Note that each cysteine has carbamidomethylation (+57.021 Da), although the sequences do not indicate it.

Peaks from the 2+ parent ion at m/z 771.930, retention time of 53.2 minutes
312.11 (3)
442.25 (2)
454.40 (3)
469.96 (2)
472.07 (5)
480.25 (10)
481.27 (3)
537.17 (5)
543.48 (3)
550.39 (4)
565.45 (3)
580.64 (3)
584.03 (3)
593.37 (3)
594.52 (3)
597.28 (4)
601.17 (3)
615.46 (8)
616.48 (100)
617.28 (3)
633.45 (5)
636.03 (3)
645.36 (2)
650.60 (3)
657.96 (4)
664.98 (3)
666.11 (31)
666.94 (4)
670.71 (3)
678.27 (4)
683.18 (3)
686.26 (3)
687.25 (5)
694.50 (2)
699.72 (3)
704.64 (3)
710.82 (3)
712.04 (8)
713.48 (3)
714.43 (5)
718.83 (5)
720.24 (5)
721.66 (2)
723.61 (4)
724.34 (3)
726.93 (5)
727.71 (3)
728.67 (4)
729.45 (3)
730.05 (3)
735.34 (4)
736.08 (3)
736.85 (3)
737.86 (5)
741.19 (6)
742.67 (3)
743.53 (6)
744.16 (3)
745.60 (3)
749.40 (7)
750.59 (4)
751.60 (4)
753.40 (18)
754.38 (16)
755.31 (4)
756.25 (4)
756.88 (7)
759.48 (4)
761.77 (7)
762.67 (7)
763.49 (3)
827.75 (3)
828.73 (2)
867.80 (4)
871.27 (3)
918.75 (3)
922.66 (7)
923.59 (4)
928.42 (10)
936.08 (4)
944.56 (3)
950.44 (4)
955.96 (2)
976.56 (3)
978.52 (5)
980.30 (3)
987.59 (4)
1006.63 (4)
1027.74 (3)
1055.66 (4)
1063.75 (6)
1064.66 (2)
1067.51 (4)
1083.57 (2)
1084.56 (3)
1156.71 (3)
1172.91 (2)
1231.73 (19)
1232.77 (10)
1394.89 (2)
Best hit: LVVPGVEQALDQFK, high, 95%
Calculated monoisotopic mass: 1541.8453 Da
Explained intensity: 30%
Bonds covered: 5 of 13
From protein: Small, acid-soluble spore protein D (sspD, P04833)
Residues: 7-20
Residues the ladder does not order: L1-V2, P4-V6, Q8-L10, D11-K14
Peaks accounted for: 616.48 (y11^2+), 666.11 (y12^2+), 1231.73 (y11 or b12-18), 537.17 (y4), 1006.63 (b10), 312.11 (b3), 565.45 (b6), 694.50 (b7)

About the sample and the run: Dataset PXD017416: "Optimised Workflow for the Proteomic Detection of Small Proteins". The sample material stems from Bacillus subtilis subsp. subtilis str. 168. It compares small protein enrichment on small-pore solid phase material, alternative proteases to trypsin (Lys-C, Arg-C, chymotrypsin) and a proteogenomic search database, and applies the protocol to cells grown under 14 conditions. Enzymatic digestion was performed using trypsin. Precursor fragmentation: CID. MS2 resolution: low (0.5 m/z tolerance).